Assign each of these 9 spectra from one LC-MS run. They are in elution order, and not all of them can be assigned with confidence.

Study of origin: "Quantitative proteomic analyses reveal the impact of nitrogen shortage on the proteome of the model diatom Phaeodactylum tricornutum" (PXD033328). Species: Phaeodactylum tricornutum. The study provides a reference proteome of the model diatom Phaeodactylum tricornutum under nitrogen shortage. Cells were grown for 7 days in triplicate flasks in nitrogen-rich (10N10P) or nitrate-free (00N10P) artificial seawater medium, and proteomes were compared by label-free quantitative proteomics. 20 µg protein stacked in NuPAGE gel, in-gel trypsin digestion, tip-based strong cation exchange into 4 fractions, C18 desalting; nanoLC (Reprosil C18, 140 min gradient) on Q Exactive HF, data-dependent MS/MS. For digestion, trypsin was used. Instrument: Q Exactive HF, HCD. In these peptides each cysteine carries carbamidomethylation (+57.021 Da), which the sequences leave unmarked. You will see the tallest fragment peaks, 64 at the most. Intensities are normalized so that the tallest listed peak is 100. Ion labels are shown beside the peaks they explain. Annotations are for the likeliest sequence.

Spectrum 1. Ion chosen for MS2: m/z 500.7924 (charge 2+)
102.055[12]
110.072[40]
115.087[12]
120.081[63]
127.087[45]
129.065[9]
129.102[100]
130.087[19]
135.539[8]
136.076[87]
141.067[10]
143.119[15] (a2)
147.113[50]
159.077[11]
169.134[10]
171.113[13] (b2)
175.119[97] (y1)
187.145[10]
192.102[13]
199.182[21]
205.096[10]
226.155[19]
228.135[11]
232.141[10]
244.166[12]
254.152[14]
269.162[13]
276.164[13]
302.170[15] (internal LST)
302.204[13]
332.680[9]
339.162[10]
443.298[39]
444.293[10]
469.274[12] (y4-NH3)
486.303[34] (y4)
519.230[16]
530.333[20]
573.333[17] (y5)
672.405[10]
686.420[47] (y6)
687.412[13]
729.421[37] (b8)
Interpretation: VASGLSTLPR [probable, 85%]; else something else [unlikely, 15%]
Chemical formula: C43H77N13O14
Precursor error: -1.0 ppm
Intensity explained: 27%
Backbone bonds with an ion: 6 of 9
Measured neutral mass: 999.570 Da

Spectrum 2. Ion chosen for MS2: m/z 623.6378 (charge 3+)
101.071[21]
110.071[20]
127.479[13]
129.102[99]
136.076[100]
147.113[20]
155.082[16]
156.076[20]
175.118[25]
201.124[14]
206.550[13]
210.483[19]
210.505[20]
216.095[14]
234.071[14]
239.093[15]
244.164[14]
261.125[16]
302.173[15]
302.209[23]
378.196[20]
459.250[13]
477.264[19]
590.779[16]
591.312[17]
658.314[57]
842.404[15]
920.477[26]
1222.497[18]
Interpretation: no reliable match
Measured neutral mass: 1867.892 Da

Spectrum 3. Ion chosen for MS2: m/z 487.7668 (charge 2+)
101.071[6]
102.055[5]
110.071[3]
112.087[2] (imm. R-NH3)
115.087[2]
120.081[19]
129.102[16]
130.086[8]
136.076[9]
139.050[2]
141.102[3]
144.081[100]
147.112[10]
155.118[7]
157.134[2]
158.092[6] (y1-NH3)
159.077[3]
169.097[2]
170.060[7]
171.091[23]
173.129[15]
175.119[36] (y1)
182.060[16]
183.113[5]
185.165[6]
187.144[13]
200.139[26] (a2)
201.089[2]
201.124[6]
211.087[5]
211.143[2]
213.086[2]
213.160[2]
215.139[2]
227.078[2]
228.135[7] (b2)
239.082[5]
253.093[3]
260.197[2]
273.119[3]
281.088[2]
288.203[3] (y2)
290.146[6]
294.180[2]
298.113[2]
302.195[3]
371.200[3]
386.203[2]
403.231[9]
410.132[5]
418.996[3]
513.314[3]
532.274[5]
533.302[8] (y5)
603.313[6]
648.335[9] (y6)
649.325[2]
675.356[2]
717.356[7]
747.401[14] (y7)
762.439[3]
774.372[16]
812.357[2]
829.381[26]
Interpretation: NIVDASSLR [likely, 75%]; else something else [unlikely, 25%]
Measured neutral mass: 973.519 Da

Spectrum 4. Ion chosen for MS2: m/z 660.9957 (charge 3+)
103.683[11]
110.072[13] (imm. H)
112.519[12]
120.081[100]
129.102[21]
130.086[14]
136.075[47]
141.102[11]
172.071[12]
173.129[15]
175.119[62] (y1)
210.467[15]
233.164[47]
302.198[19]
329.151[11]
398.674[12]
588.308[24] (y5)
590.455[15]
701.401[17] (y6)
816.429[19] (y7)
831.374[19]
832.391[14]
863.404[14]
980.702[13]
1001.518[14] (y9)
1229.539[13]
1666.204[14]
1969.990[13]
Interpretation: HPSSTLGNVSGQDLANEVR [probable, 90%]
Chemical formula: C81H133N27O31
Precursor error: -0.4 ppm
Intensity explained: 24%
Backbone bonds with an ion: 5 of 18
Measured neutral mass: 1979.965 Da

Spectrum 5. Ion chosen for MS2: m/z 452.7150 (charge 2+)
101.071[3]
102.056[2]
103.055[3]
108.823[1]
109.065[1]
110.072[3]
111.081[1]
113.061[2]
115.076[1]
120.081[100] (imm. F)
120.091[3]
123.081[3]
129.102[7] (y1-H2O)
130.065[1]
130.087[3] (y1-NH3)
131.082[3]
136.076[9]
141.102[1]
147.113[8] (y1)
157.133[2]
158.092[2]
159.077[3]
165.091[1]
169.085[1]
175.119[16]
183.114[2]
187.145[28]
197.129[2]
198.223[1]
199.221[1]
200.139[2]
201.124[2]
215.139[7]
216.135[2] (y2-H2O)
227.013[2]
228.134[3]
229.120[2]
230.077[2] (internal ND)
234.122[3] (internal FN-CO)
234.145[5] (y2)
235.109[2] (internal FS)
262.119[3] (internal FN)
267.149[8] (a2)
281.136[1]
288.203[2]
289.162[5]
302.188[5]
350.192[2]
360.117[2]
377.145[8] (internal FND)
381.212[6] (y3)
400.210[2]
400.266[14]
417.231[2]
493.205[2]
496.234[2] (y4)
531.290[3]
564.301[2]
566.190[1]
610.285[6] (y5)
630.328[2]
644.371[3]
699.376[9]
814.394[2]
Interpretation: FFNDFSK [probable, 90%]
Chemical formula: C44H57N9O12
Precursor error: +3.1 ppm
Intensity explained: 48%
Backbone bonds with an ion: 5 of 6
Measured neutral mass: 903.415 Da

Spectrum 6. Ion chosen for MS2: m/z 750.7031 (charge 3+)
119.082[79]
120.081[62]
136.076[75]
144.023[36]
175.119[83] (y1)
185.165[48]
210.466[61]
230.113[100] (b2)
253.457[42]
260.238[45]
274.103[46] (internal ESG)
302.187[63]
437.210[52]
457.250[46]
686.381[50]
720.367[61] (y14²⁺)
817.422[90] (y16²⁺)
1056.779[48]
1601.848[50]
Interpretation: TQLNCPPAAESGDSHGNLLLR [probable, 90%]
Chemical formula: C93H152N30O33S
Precursor error: +0.7 ppm
Intensity explained: 34%
Backbone bonds with an ion: 4 of 20
Measured neutral mass: 2249.087 Da

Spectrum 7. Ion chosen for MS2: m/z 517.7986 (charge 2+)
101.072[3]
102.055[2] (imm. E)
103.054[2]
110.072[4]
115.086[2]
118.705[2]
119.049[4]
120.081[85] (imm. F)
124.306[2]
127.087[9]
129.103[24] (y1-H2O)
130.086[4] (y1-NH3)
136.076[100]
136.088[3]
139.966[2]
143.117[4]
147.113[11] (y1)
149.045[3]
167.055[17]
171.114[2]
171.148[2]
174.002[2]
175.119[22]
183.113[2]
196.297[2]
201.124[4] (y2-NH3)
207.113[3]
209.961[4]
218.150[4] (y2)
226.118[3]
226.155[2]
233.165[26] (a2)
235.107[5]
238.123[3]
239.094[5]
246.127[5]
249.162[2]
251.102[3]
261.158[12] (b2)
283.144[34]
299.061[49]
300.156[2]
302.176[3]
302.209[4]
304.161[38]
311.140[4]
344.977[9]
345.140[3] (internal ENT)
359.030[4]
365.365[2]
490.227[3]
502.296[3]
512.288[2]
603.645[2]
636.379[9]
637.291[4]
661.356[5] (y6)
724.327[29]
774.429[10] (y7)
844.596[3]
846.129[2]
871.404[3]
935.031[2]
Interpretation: LFLENTVAK [possible, 45%]; else something else [possible, 55%]
Measured neutral mass: 1033.583 Da

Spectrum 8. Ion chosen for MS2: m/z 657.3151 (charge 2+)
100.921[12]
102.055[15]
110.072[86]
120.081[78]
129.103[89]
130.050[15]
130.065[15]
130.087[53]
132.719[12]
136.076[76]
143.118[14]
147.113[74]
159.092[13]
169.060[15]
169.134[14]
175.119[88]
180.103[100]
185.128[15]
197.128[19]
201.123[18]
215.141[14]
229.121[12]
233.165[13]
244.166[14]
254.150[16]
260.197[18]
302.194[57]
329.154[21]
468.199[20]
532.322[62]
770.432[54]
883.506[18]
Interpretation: no confident match
Measured neutral mass: 1312.616 Da

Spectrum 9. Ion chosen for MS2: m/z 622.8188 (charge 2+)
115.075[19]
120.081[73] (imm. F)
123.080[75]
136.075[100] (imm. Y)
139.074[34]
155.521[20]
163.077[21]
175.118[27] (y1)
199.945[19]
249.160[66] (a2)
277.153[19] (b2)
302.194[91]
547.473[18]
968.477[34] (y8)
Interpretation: YLFLGDFVDR [unlikely, 30%]; else something else [likely, 70%]
Measured neutral mass: 1243.623 Da